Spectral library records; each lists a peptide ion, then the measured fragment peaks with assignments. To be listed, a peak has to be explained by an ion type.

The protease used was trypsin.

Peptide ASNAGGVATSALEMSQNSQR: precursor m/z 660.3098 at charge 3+
286.153 5 y2-NH3
344.149 19 b4
383.160 5 b5-H2O
390.205 5 y3
401.176 7 b5
487.217 6 y4-NH3
504.247 44 y4
529.268 6 a7
539.253 9 b7-H2O
540.233 11 b7-NH3
557.257 19 b7
611.270 7 b8-NH3
615.278 27 y5-NH3
628.304 8 b8
632.306 54 y5
676.316 10 y12(2+)
702.311 23 y6-NH3
711.338 10 b9-H2O
712.315 5 b9-NH3
719.339 98 y6
798.364 11 b10-H2O
833.353 13 y7-NH3
850.379 100 y7
869.415 11 b11-H2O
870.404 21 b11-NH3
887.419 29 b11
962.396 7 y8-NH3
979.420 37 y8
1092.517 7 y9
1405.649 7 y13-NH3
How sure: 99%

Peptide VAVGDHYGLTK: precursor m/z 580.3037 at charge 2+
248.156 3 y2
418.262 10 y4
445.716 18 y8(2+)
486.747 4 y9-NH3(2+)
495.252 24 y9(2+)
495.752 28 y9(2+)+i
530.768 37 y10(2+)
571.297 4 precursor-H2O(2+)
571.797 17 precursor-NH3(2+)
718.388 18 y6
742.351 11 b7
833.410 5 y7
872.418 12 y8-H2O
890.434 47 y8
989.503 21 y9
1060.557 3 y10
1159.600 100 precursor
How sure: 99%

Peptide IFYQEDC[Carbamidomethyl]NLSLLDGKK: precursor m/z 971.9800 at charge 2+
261.156 1 b2
332.226 2 y3
447.250 2 y4
552.276 2 b4
560.336 2 y5
673.424 2 y6
760.456 3 y7
796.345 1 b6
915.440 2 y15(2+)
1682.797 5 y14
1942.951 100 precursor
How sure: 99%

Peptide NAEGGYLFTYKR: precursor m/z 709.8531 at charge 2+
315.123 7 b3
372.147 4 b4
466.271 7 y3
552.786 2 y9(2+)
564.238 4 a6
567.312 2 y4
575.200 3 b6-NH3
592.233 2 b6
617.309 14 y10(2+)
696.380 2 y5-H2O
705.310 4 b7
714.389 24 y5
827.472 20 y6
990.528 6 y7
1104.577 7 y9
1418.698 100 precursor
How sure: 99%